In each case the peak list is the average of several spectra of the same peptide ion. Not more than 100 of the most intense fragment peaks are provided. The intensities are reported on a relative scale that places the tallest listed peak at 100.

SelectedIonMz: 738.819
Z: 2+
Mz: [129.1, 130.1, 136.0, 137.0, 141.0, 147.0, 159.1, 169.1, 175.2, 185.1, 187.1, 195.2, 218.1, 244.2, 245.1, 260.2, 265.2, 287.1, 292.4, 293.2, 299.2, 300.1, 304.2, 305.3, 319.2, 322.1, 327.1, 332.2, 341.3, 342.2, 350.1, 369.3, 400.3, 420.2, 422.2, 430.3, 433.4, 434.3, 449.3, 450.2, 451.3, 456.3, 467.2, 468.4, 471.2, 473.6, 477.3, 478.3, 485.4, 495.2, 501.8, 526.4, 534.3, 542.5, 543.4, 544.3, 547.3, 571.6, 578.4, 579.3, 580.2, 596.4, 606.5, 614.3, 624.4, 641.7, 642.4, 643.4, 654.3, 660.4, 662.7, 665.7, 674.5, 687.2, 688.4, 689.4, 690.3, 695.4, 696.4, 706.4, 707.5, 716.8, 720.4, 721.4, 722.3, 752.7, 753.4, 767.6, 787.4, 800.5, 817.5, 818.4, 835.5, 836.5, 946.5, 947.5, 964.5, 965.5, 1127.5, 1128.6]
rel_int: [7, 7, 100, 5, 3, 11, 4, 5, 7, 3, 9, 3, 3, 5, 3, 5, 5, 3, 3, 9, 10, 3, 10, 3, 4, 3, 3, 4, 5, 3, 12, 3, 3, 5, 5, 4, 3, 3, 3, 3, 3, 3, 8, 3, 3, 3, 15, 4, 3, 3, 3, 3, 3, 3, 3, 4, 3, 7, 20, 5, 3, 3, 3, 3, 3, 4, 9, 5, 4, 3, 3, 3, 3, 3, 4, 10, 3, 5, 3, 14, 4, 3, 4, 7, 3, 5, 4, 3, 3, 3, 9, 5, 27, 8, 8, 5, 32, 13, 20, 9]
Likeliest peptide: EGYYEEQTGC(+57.02)IK, probability 0.99
Monoisotopic mass: 1475.6239 Da
Residues whose order the peaks leave open: E1-G2
Fragment ions:
ion	m/z
Y immonium	136.0
y8	964.5
y7	835.5
y5	578.4
y9	1127.5
y4	477.3
y6	706.4
y8 M+1	965.5
b3	350.1
y1	147.0
y6-NH3	689.4
b5	642.4
y9 M+1	1128.6
b2	187.1
y7-H2O	817.5
y7 M+1	836.5
y8-H2O	946.5
b2-H2O	169.1
y3	420.2
y2	260.2
y5 M+1	579.3
b5 M+1	643.4
y6 M+1	707.5
y4 M+1	478.3
y6-H2O	688.4
a2	159.1
b3-H2O	332.2
b4-H2O	495.2
y6-NH3 M+1	690.3
a5	614.3
b5-H2O	624.4
a3	322.1

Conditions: The origin of the sample is Zea mays. Acquired with HCD fragmentation. Low-resolution MS/MS; allow 0.5 m/z on fragment masses.